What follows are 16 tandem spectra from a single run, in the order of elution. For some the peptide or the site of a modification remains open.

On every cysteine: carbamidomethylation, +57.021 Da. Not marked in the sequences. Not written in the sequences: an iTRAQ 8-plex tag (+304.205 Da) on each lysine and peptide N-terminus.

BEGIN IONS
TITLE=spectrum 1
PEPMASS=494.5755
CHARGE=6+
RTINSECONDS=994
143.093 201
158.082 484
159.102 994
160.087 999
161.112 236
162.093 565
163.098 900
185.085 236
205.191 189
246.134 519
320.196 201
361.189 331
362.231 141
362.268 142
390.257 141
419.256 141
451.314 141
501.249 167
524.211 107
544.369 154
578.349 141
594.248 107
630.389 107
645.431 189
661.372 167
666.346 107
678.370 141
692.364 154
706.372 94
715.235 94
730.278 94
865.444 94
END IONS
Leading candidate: none found

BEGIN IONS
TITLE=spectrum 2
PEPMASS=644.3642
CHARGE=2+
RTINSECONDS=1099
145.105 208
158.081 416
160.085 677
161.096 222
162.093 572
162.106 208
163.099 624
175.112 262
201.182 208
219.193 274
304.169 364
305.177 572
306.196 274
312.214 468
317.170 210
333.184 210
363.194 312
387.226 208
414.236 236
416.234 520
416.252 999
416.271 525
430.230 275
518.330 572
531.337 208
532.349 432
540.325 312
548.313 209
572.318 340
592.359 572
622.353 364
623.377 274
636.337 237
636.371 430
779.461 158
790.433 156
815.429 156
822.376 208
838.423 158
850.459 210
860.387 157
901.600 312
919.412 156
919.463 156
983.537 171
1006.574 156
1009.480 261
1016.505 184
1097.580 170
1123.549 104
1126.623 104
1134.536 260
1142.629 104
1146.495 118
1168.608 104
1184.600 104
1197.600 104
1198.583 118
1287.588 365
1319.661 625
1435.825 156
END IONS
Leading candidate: none found

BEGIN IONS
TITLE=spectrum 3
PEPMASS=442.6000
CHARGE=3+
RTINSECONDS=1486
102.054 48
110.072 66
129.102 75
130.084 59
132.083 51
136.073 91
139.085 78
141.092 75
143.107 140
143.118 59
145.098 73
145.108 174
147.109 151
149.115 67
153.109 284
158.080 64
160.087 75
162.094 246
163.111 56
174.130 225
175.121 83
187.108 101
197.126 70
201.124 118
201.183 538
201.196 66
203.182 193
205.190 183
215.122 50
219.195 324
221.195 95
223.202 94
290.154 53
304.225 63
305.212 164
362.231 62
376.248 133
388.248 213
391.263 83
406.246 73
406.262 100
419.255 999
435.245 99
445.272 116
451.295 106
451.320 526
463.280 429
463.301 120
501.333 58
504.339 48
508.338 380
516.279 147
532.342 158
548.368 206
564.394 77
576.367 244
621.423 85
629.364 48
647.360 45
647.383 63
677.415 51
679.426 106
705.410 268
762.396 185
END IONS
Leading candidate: unidentified

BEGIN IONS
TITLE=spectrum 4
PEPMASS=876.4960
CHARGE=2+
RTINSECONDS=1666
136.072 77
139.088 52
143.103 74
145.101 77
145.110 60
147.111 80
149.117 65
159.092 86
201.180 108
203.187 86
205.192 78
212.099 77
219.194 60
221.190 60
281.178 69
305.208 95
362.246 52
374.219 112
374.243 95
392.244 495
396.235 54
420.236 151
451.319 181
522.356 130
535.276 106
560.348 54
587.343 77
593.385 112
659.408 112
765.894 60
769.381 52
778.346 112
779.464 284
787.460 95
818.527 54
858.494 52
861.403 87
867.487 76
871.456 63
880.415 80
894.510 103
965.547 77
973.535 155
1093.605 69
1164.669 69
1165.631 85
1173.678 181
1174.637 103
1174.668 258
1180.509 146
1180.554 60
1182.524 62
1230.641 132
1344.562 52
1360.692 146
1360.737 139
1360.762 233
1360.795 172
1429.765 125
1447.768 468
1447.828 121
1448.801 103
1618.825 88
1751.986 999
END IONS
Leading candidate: unidentified

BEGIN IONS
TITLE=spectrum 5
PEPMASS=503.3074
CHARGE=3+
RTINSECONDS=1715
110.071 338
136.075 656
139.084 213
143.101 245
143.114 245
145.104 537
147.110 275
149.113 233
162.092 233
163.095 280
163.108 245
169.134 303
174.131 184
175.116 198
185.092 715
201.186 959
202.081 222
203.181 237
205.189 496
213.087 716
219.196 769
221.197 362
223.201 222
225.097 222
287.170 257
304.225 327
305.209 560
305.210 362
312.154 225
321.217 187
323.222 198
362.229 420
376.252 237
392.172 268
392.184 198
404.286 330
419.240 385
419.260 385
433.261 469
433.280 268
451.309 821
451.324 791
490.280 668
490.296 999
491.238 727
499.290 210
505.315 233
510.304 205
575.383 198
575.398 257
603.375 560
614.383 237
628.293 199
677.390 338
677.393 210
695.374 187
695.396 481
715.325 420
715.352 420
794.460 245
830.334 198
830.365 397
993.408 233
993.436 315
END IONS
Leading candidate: ALRSVFARQR
Confidence: more likely than not
Matched peaks: 603.38 -> b8 2+; 677.39 -> y5; 376.25 -> b1; 510.30 -> y8 2+; 175.12 -> y1; 323.22 -> b3 2+

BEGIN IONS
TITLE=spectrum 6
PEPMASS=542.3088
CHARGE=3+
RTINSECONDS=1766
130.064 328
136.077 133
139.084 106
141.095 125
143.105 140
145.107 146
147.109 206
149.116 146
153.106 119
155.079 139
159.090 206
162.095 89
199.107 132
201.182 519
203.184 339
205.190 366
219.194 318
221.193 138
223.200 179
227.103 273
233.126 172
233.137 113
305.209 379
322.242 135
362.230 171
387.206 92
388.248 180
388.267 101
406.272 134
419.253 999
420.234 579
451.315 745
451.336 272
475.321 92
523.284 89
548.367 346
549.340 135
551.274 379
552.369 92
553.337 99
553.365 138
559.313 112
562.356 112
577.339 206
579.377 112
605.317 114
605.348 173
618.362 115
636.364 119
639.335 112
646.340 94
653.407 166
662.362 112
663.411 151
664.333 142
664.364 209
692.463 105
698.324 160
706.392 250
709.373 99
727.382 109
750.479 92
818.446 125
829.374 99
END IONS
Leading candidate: unassigned

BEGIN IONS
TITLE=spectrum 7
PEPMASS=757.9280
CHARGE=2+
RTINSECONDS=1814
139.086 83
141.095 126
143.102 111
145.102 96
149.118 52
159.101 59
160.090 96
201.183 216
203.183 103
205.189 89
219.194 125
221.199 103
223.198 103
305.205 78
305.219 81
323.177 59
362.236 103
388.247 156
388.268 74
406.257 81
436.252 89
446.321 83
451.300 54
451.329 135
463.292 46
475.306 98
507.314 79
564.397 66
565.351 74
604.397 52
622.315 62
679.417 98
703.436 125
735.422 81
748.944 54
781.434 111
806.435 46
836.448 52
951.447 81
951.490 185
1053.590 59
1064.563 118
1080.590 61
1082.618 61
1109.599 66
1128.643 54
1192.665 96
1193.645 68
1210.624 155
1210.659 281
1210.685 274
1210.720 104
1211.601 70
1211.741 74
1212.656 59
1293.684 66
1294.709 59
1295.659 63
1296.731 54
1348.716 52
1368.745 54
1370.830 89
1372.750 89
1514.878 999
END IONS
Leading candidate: TGPFEDLK
Confidence: less likely
Matched peaks: 951.49 -> b6; 1064.56 -> b7; 679.42 -> y3; 406.26 -> b1; 564.40 -> y2; 1109.60 -> y7; 748.94 -> precursor-H2O 2+; 836.45 -> b5

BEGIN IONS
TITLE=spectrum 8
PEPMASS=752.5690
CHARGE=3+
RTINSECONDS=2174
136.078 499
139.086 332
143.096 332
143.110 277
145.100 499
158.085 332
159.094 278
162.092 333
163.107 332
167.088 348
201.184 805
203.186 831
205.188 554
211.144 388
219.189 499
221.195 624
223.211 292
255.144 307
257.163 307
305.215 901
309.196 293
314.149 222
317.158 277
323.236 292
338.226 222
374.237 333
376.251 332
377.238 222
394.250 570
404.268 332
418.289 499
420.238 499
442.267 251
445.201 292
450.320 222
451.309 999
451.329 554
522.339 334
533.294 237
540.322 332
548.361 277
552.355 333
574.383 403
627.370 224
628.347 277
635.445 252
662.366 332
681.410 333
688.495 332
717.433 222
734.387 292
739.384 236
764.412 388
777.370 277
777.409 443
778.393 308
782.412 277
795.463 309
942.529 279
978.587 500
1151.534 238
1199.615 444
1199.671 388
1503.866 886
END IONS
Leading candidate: unknown

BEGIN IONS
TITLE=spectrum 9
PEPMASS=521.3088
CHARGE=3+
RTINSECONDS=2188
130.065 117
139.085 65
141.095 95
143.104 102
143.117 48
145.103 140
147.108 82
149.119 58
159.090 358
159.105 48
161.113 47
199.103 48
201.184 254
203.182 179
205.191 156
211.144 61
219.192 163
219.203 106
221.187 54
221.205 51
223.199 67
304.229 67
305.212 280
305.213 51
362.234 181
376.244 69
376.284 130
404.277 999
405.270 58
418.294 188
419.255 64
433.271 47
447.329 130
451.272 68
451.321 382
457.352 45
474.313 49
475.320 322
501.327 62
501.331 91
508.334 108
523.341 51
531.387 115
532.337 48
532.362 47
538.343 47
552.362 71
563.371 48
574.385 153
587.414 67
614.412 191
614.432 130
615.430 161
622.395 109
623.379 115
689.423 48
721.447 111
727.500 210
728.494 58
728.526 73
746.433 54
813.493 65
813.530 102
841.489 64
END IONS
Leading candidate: unknown

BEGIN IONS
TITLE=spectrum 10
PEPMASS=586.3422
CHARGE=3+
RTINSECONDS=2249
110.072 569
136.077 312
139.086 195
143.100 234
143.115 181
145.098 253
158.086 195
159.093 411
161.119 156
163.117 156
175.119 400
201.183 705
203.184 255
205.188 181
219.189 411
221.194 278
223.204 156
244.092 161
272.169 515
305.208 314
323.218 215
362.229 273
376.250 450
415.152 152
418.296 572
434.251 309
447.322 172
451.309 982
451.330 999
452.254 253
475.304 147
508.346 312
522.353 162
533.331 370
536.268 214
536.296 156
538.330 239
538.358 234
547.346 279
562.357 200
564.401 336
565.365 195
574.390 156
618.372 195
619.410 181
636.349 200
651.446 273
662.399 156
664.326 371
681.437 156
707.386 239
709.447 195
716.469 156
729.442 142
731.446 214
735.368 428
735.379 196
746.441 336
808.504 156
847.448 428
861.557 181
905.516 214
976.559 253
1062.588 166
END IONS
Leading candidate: unidentified

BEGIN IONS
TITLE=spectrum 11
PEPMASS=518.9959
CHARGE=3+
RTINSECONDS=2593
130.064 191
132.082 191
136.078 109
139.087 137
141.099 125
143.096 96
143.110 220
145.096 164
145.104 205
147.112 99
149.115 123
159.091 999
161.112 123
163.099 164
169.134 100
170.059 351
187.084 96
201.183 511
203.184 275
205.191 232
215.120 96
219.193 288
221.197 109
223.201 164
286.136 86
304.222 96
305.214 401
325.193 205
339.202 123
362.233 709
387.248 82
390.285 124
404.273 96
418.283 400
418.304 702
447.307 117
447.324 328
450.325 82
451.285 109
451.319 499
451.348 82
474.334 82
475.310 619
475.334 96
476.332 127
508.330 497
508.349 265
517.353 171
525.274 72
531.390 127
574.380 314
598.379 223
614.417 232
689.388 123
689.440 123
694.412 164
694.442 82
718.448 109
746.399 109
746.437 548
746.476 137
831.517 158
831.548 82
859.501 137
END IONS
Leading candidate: no reliable match

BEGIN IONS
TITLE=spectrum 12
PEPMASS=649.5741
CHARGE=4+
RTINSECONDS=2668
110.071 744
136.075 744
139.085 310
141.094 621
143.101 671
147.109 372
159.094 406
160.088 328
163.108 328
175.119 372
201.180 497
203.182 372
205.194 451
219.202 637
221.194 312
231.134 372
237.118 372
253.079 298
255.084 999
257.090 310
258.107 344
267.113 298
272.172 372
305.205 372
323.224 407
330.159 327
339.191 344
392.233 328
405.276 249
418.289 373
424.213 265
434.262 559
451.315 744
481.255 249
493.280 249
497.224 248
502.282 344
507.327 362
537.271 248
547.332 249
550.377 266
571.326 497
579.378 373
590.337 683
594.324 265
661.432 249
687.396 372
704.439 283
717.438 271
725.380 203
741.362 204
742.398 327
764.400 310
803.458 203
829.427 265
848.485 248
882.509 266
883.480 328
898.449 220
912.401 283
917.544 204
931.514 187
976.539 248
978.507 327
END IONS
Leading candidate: unidentified

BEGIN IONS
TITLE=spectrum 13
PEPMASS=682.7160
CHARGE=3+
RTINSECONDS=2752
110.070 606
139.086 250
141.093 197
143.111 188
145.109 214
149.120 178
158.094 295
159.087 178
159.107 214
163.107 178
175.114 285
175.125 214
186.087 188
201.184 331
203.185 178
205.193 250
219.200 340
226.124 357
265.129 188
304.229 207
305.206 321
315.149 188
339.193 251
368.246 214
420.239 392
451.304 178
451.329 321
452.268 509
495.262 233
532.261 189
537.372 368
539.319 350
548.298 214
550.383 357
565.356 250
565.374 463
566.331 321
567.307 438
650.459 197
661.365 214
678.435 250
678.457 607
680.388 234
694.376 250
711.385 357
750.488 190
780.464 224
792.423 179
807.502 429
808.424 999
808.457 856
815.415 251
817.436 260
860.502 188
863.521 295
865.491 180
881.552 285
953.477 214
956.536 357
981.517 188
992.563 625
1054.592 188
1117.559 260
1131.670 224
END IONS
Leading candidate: FLLEGQVFPQLASHR
Confidence: about even
Matched peaks: 808.46 -> y7; 992.56 -> b6; 678.46 -> b3; 110.07 -> imm H; 807.50 -> b4; 537.37 -> a2; 711.39 -> y6; 158.09 -> y1-NH3; 565.36 -> b2; 694.38 -> y6-NH3; 650.46 -> a3; 1054.59 -> y9

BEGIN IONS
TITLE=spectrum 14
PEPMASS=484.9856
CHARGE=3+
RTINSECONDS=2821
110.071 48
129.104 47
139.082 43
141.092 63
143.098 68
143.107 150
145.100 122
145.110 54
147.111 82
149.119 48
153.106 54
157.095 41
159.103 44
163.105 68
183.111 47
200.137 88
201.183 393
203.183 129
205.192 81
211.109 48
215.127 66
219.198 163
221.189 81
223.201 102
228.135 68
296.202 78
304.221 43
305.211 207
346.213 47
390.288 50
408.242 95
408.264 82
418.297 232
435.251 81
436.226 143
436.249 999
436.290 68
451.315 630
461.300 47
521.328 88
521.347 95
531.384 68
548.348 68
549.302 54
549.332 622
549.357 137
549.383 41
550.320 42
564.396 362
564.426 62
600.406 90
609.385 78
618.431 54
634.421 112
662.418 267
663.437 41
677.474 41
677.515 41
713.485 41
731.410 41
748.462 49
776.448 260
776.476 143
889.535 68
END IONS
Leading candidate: MILNLLK
Confidence: highly likely
Matched peaks: 436.25 -> b1; 451.32 -> y1; 549.33 -> b2; 564.40 -> y2; 662.42 -> b3; 776.45 -> b4; 305.21 -> tag ion; 634.42 -> a3; 521.35 -> a2; 408.26 -> a1; 889.54 -> b5; 748.46 -> a4; 677.47 -> y3

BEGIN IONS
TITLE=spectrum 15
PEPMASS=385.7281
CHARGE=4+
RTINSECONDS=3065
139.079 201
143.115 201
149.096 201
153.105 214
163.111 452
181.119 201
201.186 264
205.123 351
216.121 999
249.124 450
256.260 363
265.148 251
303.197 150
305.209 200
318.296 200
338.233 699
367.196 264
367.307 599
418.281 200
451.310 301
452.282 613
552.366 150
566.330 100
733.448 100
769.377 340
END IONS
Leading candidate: unassigned

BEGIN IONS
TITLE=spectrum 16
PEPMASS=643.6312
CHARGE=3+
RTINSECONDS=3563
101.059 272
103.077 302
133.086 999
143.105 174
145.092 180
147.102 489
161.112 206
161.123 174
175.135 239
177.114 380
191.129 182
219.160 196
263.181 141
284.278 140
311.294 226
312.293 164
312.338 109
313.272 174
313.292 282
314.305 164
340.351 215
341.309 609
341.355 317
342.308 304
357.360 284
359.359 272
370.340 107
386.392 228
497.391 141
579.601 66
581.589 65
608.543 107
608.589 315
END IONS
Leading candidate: no confident match

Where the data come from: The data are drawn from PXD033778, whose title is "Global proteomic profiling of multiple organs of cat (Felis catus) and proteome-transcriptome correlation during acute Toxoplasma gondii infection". The sample was taken from Felis catus. The sample: time: 7 days post-infection. Enzymatic digestion was performed using trypsin. The instrument was TripleTOF 5600.